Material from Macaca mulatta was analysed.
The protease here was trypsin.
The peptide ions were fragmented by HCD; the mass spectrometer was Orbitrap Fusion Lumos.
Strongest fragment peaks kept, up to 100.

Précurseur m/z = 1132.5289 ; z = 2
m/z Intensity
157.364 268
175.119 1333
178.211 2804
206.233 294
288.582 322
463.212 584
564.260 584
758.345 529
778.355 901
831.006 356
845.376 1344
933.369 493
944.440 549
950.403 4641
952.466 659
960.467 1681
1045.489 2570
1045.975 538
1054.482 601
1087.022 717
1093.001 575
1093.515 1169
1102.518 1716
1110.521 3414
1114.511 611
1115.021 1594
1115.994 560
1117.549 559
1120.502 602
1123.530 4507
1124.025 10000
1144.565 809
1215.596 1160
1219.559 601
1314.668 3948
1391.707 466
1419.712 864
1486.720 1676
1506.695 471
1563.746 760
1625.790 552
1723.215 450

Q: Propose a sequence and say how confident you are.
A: GTGENYRGDVAVTVSGHTC(+57.02)QR
Conf.: 0.99
Other candidates: nothing close

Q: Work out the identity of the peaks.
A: 1124.025 is precursor-NH3++, 950.403 is b(9), 1123.530 is precursor-H2O++, 1314.668 is y(12), 1045.489 is y(9), 960.467 is y(17)++, 1486.720 is y(14), 845.376 is y(7), 175.119 is y(1), 1215.596 is y(11), 778.355 is b(7), 1419.712 is b(14), 1144.565 is y(10), 1563.746 is b(16), 1120.502 is b(11), 1219.559 is b(12), 564.260 is y(4), 463.212 is y(3), 1625.790 is y(15)-NH3, 944.440 is y(8), 758.345 is y(6), 933.369 is b(9)-NH3, 1391.707 is a(14)

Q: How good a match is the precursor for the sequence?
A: Expected m/z 1132.5273; deviation +1.4 ppm.

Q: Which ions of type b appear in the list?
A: b7, b9, b11, b12, b14 and b16.